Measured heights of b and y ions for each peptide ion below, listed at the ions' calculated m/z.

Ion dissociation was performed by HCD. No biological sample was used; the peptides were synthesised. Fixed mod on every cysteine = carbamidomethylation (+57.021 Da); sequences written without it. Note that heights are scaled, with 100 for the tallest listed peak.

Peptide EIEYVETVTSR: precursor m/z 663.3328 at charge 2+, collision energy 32
175.1190	7	y1
243.1339	24	b2
262.1510	6	y2
363.1987	17	y3
372.1765	20	b3
462.2671	14	y4
535.2399	4	b4
563.3148	43	y5
634.3083	1	b5
692.3574	100	y6
791.4258	73	y7
954.4891	58	y8
1083.5317	55	y9

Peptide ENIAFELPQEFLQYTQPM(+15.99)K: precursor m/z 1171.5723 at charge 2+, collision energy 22
391.2010	3	y3
704.3250	2	b6
817.4091	4	b7
1171.5630	100	b10
1525.7356	8	y12
1638.8196	2	y13

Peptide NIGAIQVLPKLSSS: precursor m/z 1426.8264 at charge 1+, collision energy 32
228.1343	31	b2
285.1557	20	b3
356.1928	59	b4
393.1980	4	y4
469.2769	44	b5
521.2930	8	y5
597.3355	30	b6
618.3457	100	y6
696.4039	45	b7
731.4298	33	y7
809.4880	13	b8
830.4982	4	y8
1071.6409	4	y10
1147.7197	14	b11

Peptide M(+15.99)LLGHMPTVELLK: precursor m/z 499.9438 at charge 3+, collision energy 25
147.1128	13	y1
260.1969	4	y2
261.1267	17	b2
284.6492	12	b5^2+
301.1996	2	y5^2+
350.1695	10	b6^2+
373.2809	7	y3
374.2108	11	b3
400.2498	81	y7^2+
431.2323	1	b4
449.2197	1	b8^2+
465.7701	12	y8^2+
498.7539	1	b9^2+
502.3235	10	y4
534.2995	16	y9^2+
562.8102	44	y10^2+
563.2752	4	b10^2+
568.2912	32	b5
601.3920	12	y5
619.3523	100	y11^2+
675.8943	27	y12^2+
699.3317	11	b6
702.4396	13	y6
799.4924	90	y7
930.5328	9	y8
1125.5431	3	b10

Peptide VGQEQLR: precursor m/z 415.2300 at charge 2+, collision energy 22
157.0972	16	b2
175.1190	10	y1
285.1557	11	b3
288.2030	10	y2
337.1850	31	y5^2+
365.6957	11	y6^2+
414.1983	5	b4
416.2616	17	y3
542.2569	1	b5
545.3042	47	y4
655.3409	2	b6
673.3628	26	y5
730.3842	100	y6

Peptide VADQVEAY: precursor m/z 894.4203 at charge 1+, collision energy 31
171.1128	30	b2
182.0812	12	y1
253.1183	7	y2
286.1397	31	b3
414.1983	100	b4
481.2293	2	y4
513.2667	24	b5
642.3093	8	b6

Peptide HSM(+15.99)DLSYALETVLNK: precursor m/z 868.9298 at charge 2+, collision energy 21
147.1128	66	y1
225.0982	67	b2
261.1557	89	y2
374.2398	70	y3
487.1606	57	b4
600.2446	74	b5
800.4004	100	y14^2+
1050.5830	61	y9
1137.6150	68	y10
1163.5038	62	b10
1250.6991	60	y11
1363.6199	54	b12
1476.7039	56	b13
1512.7615	73	y13

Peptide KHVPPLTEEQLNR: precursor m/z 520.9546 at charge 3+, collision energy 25
175.1190	5	y1
231.6448	3	b4^2+
265.6559	3	y4^2+
266.1612	7	b2
280.1712	14	b5^2+
289.1619	20	y2
330.1772	4	y5^2+
336.7132	22	b6^2+
365.2296	61	b3
387.2371	21	b7^2+
394.6985	5	y6^2+
402.2459	31	y3
445.2223	19	y7^2+
451.7584	19	b8^2+
462.2823	5	b4
516.2797	21	b9^2+
530.3045	36	y4
550.2908	8	y9^2+
580.3090	14	b10^2+
598.8171	100	y10^2+
636.8510	8	b11^2+
648.3513	3	y11^2+
659.3471	44	y5
672.4191	21	b6
693.8724	2	b12^2+
716.8808	2	y12^2+
773.4669	9	b7
788.3897	33	y6
889.4374	28	y7
902.5094	6	b8
1002.5214	3	y8
1031.5520	2	b9
1099.5742	2	y9

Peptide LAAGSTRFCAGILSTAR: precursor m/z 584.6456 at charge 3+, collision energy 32
175.1190	3	y1
185.1284	20	b2
256.1656	2	b3
347.2037	1	y3
434.2358	7	y4
547.3198	10	y5
660.4039	1	y6
676.8588	5	y12^2+
717.4254	3	y7
720.3748	7	y13^2+
748.8856	29	y14^2+
784.4041	100	y15^2+
788.4625	2	y8
819.9227	40	y16^2+
948.4931	1	y9
1092.5255	3	b11
1095.5615	1	y10

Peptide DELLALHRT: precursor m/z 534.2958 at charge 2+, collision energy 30
120.0655	2	y1
245.0768	91	b2
263.6584	2	y4^2+
276.1666	13	y2
299.1770	6	y5^2+
355.7190	15	y6^2+
358.1609	59	b3
412.2610	22	y7^2+
413.2256	30	y3
471.2449	12	b4
474.7667	7	b8^2+
476.7823	6	y8^2+
526.3096	41	y4
542.2820	9	b5
597.3467	100	y5
655.3661	1	b6
710.4308	65	y6
792.4250	2	b7
823.5148	21	y7

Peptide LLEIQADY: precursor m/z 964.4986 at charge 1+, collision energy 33
182.0812	14	y1
227.1754	71	b2
297.1081	14	y2
356.2180	100	b3
368.1452	4	y3
469.3021	17	b4
496.2038	10	y4
668.3978	4	b6

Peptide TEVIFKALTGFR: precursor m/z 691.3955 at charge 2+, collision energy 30
175.1190	5	y1
231.0975	76	b2
330.1660	88	b3
443.2500	22	b4
470.2742	16	y8^2+
480.2565	19	y4
526.8162	19	y9^2+
576.3504	78	y10^2+
590.3184	9	b5
593.3406	18	y5
640.8717	14	y11^2+
664.3777	66	y6
789.4505	10	b7
792.4727	46	y7
939.5411	100	y8
1052.6251	34	y9
1151.6935	15	y10

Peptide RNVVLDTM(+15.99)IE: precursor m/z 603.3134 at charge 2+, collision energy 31
148.0604	29	y1
261.1445	42	y2
291.6897	2	b5^2+
349.2032	2	b6^2+
370.2197	6	b3
399.7271	10	b7^2+
408.1799	6	y3
469.2881	27	b4
473.2448	12	b8^2+
509.2276	3	y4
529.7868	1	b9^2+
582.3722	29	b5
697.3992	30	b6
737.3386	1	y6
798.4468	26	b7
945.4822	100	b8
1058.5663	8	b9